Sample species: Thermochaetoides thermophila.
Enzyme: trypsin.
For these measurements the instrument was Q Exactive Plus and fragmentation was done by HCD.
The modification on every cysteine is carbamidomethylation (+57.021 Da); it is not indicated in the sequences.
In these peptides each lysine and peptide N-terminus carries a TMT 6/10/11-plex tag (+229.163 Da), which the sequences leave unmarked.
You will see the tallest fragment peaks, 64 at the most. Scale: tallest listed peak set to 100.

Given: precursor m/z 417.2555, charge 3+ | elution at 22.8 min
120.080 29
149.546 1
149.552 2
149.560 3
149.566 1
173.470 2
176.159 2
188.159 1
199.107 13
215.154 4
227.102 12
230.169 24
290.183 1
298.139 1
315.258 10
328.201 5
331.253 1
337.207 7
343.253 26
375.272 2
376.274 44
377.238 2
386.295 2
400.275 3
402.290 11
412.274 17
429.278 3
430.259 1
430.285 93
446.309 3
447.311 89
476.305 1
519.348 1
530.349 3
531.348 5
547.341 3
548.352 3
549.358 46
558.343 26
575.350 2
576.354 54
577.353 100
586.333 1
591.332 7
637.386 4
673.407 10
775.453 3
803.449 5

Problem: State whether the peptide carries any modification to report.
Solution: Nope.

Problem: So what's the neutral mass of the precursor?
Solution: From (m/z − 1.00728) × 3 we get 1248.745 Da.

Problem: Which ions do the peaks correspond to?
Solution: {"F immonium": 120.080, "internal PE-CO": 199.107, "internal PE": 227.102, "whole tag": 230.169, "internal PEA": 298.139, "a1": 315.258, "y4-H2O²⁺": 328.201, "y4²⁺": 337.207, "b1": 343.253, "y1": 376.274, "a2": 402.290, "b2-H2O": 412.274, "b2": 430.285, "y2": 447.311, "a3": 549.358, "y3-H2O": 558.343, "y3": 576.354, "b3": 577.353, "y4": 673.407, "a5": 775.453, "b5": 803.449}

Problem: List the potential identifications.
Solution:
1. LSFPEAK [near certain]

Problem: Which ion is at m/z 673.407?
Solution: What appears at m/z 673.407 is y4, namely the last 4 residues (PEAK), charge 1+.

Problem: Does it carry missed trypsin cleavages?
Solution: Missed cleavages: none.

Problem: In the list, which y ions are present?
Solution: y1, y2, y3 and y4.